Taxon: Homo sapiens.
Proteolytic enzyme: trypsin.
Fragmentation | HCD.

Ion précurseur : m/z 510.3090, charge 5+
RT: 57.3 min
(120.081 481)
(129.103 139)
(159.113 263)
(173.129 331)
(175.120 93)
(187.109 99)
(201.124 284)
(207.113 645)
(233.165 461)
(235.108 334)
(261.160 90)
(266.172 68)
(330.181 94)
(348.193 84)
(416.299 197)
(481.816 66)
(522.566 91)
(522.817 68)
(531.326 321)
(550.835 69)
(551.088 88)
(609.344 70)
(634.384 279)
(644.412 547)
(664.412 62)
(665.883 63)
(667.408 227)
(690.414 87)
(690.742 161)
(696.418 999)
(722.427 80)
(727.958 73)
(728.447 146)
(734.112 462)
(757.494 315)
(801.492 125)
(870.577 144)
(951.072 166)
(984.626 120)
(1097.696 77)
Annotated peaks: 175.120 y1 +R; 416.299 y3 +KL; 531.326 y4 +D; 644.412 y5 +L; 757.494 y6 +L; 870.577 y7 +L; 984.626 y8 +N; 727.958 y12²⁺; 801.492 y13²⁺ +F; 951.072 y16²⁺ +GNK; 634.384 y16³⁺; 667.408 y17³⁺ +V; 696.418 y18³⁺ +S; 734.112 y19³⁺ +I; 201.124 b2 +LS; 348.193 b3 +F; 330.181 b3-H2O; 173.129 a2; 159.113 int. SV-CO; 187.109 int. SV; 207.113 int. SF-CO; 233.165 int. FI-CO; 235.108 int. SF; 261.160 int. FI; 120.081 immonium F
Match: LSFISVGNKFKTQLNLLLDKLR 0.99
Mods: none; Elemental formula: C118H199N31O31; Precursor mass error: +5.4 ppm; Matched intensity: 84%; From protein: Unconventional myosin-VI (MYO6, Q9UM54); Residues: 638-659; Order not shown by the fragments: L1-S2, G7-K9, K11-L14, K20-L21